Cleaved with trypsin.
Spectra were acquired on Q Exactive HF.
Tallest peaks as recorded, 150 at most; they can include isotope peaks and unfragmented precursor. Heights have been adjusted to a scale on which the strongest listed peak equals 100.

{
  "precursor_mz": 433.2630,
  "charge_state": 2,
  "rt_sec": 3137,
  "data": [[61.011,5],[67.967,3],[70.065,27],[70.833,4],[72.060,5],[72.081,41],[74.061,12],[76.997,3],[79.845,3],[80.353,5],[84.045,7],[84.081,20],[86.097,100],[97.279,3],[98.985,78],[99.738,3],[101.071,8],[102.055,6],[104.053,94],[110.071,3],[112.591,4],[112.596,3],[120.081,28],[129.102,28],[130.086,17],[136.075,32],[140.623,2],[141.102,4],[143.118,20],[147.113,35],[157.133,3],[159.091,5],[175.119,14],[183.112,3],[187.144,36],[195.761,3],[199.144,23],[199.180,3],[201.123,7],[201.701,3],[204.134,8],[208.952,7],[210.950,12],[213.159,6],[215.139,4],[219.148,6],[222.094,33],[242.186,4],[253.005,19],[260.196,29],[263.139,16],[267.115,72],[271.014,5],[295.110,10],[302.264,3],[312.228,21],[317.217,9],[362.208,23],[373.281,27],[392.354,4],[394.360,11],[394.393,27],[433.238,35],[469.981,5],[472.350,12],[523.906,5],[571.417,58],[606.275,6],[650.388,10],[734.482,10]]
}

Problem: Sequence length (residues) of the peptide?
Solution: Residues: 7.

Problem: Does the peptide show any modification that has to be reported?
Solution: No, none to report.

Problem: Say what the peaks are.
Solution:
72.081 → Imm-V
84.081 → Imm-K-NH3
86.097 → Imm-L/I
104.053 → Imm-M
129.102 → y1-H2O
130.086 → y1-NH3
136.075 → Imm-Y
147.113 → y1
199.144 → int VV
213.159 → int VL
242.186 → y2-H2O
260.196 → y2
263.139 → int YV
267.115 → a2
295.110 → b2
312.228 → int VVL
362.208 → int YVV
373.281 → y3
472.350 → y4
571.417 → y5
734.482 → y6

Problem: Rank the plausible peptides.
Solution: MYVVLLK [99%]

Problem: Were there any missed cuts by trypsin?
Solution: The peptide contains none.